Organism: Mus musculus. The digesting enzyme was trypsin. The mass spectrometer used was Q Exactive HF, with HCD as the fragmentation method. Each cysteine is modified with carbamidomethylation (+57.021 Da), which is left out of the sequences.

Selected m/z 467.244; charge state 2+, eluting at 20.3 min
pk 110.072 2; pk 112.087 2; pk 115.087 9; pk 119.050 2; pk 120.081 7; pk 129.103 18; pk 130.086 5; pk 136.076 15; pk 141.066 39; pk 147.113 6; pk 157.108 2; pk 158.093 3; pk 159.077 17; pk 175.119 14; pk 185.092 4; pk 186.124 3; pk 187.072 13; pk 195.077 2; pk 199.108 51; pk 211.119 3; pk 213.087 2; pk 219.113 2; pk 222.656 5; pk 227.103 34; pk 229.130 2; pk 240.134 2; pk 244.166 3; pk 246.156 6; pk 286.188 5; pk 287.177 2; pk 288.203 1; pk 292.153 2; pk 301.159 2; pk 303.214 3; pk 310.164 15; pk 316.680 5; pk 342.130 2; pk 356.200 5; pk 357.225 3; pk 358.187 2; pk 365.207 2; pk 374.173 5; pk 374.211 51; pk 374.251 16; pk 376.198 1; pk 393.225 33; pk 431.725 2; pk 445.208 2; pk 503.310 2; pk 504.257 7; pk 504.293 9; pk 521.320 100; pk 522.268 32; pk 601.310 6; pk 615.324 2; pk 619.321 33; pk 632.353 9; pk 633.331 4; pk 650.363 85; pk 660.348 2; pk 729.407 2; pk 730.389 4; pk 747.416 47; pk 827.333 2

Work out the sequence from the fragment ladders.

The precursor ion (m/z 467.244, charge 2+) has a neutral mass of 932.473 Da.

From a start of water plus a proton (19.018), the y ions read from the C-terminal end:
y1 147.113: +128.095 = K
y2 303.214: +156.101 = R
y3 374.251: +71.037 = A
y4 521.320: +147.069 = F
y5 650.363: +129.043 = E
y6 747.416: +97.053 = P
Remaining mass between the last y ion and MH+: 186.06 = a gap that fits W, or A + D, or E + G (order open)

The steps fix {186.06}PEFARK, where a mass stands for residues that they leave open.

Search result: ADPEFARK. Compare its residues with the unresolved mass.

AD accounts for the 186.06 gap (calc. 186.064).
Peptide mass: 932.472 Da (calculated).

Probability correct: 0.99
Fragment ions:
147.113,y_1
303.214,y_2
374.251,y_3
521.320,y_4
650.363,y_5
747.416,y_6
374.211,y_6^2
431.725,y_7^2
187.072,b_2
129.103,y_1-H2O
130.086,y_1-NH3
286.188,y_2-NH3
357.225,y_3-NH3
503.310,y_4-H2O
504.293,y_4-NH3
632.353,y_5-H2O
633.331,y_5-NH3
316.680,y_5-H2O^2
729.407,y_6-H2O
730.389,y_6-NH3
365.207,y_6-H2O^2
159.077,a_2
185.092,internal DP-CO
199.108,internal PE-CO
213.087,internal DP
219.113,internal FA
227.103,internal PE
342.130,internal DPE
374.173,internal PEF
445.208,internal PEFA
504.257,internal EFAR
601.310,internal PEFAR
112.087,R-NH3 immonium
120.081,F immonium